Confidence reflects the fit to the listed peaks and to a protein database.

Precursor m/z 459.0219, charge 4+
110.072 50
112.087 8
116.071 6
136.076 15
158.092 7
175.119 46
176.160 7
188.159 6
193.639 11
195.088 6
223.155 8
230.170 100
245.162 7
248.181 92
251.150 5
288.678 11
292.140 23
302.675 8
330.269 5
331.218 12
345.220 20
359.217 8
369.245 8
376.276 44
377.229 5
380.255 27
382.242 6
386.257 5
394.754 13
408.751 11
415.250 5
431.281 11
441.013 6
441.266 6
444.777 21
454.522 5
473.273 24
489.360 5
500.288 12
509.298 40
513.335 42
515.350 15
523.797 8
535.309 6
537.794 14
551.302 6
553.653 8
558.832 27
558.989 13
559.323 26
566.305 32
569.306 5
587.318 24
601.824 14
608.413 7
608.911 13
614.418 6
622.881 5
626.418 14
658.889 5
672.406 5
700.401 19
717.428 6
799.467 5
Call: (tmt)-RMSLVEEGAVK(tmt)R [99%]
Modified residues: a TMT 6/10/11-plex tag on the N-terminus and a TMT 6/10/11-plex tag on K11
Theoretical neutral mass: 1832.0708 Da
Intensity explained: 48%
Bond coverage: 10 of 11
Precursor neutral mass: 1832.058 Da
Residues whose order the peaks leave open: V10-K11
Assigned peaks: {"y1 +R": 175.119, "y5++": 380.255, "y6++ +E": 444.777, "y7++ +E": 509.298, "y8++ +V": 558.832, "y10++ +SL": 658.889, "b1++ +(tmt)-R": 193.639, "b3++ +MS": 302.675, "b4 +L": 717.428, "b4++": 359.217, "b5++ +V": 408.751, "b6++ +E": 473.273, "b7++ +E": 537.794, "b8++ +G": 566.305, "b9++ +A": 601.824, "y1-NH3": 158.092, "y2-NH3": 515.350, "y3-NH3": 614.418, "b2-NH3": 500.288, "b3-NH3": 587.318, "b4-NH3": 700.401, "b5-NH3": 799.467, "p-H2O++++": 454.522, "imm(R-NH3)": 112.087, "tag ion": 230.170}

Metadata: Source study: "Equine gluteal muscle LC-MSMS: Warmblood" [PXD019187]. Taxonomy: Equus caballus. Peptides were produced with trypsin as the protease. Instrument | Q Exactive HF.